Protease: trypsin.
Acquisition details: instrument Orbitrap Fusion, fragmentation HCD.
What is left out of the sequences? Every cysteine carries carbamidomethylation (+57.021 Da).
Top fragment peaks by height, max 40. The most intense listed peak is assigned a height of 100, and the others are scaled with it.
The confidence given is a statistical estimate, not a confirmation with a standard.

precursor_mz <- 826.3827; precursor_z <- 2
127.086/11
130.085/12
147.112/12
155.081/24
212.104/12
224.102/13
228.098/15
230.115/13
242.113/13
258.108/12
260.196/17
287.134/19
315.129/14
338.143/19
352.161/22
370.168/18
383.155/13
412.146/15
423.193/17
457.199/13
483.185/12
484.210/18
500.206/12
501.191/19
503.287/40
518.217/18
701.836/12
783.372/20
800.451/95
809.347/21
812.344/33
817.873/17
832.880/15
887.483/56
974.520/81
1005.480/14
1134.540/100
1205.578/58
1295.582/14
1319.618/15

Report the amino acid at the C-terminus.
K, lysine.

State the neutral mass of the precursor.
From (m/z − 1.00728) × 2 we get 1650.751 Da.

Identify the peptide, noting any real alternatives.
GTSSNACSSPSINELK (99%)

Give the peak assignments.
mz,ion
147.11,y1
260.20,y2
503.29,y4
800.45,y7
887.48,y8
974.52,y9
1134.54,y10
1205.58,y11
1319.62,y12
518.22,b6
130.09,y1-NH3
228.10,b3-H2O
315.13,b4-H2O
500.21,b6-H2O
501.19,b6-NH3
817.87,prec-NH3 2+

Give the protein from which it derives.
ADP-ribosyl cyclase/cyclic ADP-ribose hydrolase 1 (Cd38, Q64244), residues 251 to 266.

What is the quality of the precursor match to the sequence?
Error -0.6 ppm vs. calculated m/z 826.3832.